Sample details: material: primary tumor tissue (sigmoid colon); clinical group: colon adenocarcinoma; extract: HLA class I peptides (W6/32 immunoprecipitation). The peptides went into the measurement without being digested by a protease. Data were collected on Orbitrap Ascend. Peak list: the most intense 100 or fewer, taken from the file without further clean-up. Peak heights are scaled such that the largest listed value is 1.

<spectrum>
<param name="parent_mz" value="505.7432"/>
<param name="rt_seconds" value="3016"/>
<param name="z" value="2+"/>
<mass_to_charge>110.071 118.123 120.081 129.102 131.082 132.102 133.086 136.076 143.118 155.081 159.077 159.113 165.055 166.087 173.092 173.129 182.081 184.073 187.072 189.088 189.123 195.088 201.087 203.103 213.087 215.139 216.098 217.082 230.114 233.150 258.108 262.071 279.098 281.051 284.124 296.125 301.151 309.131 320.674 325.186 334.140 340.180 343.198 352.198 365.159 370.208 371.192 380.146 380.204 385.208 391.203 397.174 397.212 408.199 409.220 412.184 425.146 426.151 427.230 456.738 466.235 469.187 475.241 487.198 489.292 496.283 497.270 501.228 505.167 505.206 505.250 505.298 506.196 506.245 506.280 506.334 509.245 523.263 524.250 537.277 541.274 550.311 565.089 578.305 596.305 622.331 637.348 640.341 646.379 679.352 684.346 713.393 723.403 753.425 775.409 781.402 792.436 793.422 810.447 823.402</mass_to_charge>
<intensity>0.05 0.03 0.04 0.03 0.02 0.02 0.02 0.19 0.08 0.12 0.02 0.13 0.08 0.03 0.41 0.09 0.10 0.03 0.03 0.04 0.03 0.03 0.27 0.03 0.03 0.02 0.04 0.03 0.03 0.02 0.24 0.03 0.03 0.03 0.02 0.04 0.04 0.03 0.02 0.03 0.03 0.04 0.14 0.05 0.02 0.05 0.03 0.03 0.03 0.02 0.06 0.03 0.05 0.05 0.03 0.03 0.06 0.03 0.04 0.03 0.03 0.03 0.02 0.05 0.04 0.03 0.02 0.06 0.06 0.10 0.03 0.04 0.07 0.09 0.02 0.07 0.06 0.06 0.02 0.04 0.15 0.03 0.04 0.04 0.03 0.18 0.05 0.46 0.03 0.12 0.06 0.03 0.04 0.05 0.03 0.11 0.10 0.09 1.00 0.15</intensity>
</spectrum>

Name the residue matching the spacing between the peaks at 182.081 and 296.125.
The step is 114.044; asparagine (N) has residue mass 114.043 and matches it.

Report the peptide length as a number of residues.
Residue count: 9.

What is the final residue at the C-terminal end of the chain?
Tyrosine, Y.

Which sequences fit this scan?
  AETQALTNY (confident)

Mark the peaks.
  136.076 Y immonium
  173.092 a2
  182.081 y1
  201.087 b2
  279.098 y2-17
  284.124 b3-18
  296.125 y2
  380.146 y3-17
  397.174 y3
  412.184 b4-18
  501.228 b5
  596.305 b6-18
Likely also present: AEGIVNGHTL [z=2] - y1 132.102, y2 233.150, b3 258.108, y3 370.208, b4 371.192, y4 427.230, y5 541.274, y6 640.341, y7 753.425, y8 810.447